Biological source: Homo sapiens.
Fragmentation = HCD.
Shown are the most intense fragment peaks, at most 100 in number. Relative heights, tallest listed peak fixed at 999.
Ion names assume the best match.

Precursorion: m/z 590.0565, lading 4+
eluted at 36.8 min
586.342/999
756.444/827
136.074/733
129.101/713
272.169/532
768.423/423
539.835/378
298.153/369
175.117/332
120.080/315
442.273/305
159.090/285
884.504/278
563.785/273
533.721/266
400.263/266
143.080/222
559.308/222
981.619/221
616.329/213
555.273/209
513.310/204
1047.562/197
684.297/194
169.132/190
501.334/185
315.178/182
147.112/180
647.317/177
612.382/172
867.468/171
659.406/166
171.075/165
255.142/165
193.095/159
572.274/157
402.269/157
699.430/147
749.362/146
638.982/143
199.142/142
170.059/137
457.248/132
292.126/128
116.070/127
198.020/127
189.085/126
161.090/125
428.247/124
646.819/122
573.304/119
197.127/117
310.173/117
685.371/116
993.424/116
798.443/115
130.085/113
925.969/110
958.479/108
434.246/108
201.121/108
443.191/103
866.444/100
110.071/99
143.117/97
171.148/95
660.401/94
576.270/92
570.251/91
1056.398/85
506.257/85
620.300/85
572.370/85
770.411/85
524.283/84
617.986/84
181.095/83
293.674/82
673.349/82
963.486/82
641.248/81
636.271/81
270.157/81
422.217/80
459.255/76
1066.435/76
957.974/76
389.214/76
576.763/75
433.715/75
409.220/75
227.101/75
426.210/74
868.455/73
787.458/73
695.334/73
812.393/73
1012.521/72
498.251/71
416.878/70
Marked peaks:
- 175.117: y1 +R
- 272.169: y2 +P
- 400.263: y3 +K
- 586.342: y4 +W
- 293.674: y4^2+
- 699.430: y5 +I
- 756.444: y6 +G
- 884.504: y7 +Q
- 1047.562: y8 +Y
- 524.283: y8^2+
- 616.329: y10^2+ +PS
- 673.349: y11^2+ +N
- 957.974: y16^2+
- 638.982: y16^3+
- 315.178: b2 +KW
- 1012.521: b8
- 563.785: b9^2+ +N
- 255.142: y2-NH3
- 434.246: y7-NH3^2+
- 925.969: y16-CH4SO^2+
- 298.153: b2-NH3
- 498.251: b8-NH3^2+
- 555.273: b9-NH3^2+
- 646.819: b11-H2O^2+
- 647.317: b11-NH3^2+
- 292.126: int YQ
- 570.251: int PPM(ox)ID
- 684.297: int PPM(ox)IDN
- 136.074: immonium Y
- 159.090: immonium W
- 958.479: y16^2+ 13C
First choice: KWKPPM(ox)IDNPSYQGIWKPR
Confidence: confident
Alternative assignments: none
Mods: oxidation on M6 | Molecular formula: C110H165N29O27S | Calculated mass: 2356.2150 Da | Intensity explained: 44% | Bond coverage: 12 of 18 | From protein: Calnexin (CANX, P27824) | Protein positions: 382-400 | Species: Homo sapiens | Residues the ladder does not order: K1-W2, P4-D8, P10-S11